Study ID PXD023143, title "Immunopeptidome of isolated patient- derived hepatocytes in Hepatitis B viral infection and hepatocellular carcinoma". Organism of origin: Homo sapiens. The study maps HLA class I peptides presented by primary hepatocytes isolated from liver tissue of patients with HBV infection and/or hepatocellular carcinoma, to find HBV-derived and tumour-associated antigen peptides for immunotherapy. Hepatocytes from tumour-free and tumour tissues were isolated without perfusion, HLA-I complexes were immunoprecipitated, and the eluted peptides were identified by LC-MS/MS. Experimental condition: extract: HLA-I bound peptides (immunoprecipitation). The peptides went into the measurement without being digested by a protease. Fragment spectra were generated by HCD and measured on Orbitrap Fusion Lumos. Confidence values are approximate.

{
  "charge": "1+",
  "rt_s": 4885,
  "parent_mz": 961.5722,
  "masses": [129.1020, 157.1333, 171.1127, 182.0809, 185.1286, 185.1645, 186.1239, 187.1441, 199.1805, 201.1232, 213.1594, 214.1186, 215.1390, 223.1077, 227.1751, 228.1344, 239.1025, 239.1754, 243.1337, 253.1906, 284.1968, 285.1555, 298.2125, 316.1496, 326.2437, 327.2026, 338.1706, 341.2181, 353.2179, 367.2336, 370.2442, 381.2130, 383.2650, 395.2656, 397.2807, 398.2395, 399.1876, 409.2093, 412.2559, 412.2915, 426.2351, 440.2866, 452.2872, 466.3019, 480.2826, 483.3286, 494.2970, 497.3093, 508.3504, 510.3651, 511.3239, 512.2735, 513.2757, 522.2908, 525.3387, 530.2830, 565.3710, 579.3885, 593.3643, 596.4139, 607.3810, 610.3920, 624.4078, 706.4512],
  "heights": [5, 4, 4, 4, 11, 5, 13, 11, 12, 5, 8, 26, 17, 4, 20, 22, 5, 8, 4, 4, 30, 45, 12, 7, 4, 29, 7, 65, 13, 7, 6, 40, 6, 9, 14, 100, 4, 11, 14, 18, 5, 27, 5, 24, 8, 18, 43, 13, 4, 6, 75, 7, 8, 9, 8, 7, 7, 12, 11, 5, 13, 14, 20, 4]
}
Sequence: ILNVAIVGY
Assignment confidence: low, 60%
Alternative assignments: VVQALIVGY, low, 40%
Another sequence also explains some of the peaks.
Precursor neutral mass: 960.565 Da
Peak annotations, assuming the first: y1+ = 182.0809 | a2+ = 199.1805 | b2+ = 227.1751 | y2+ = 239.1025 | int(VAI) = 284.1968 | int(NVA) = 285.1555 | int(LNV) = 327.2026 | y3+ = 338.1706 | b3+ = 341.2181 | int(VAIV) = 383.2650 | int(LNVA) = 398.2395 | a4+ = 412.2915 | b4+ = 440.2866 | a5+ = 483.3286 | b5-NH3+ = 494.2970 | b5+ = 511.3239 | y5+ = 522.2908 | a6+ = 596.4139 | b6-NH3+ = 607.3810 | b6+ = 624.4078 | b7-NH3+ = 706.4512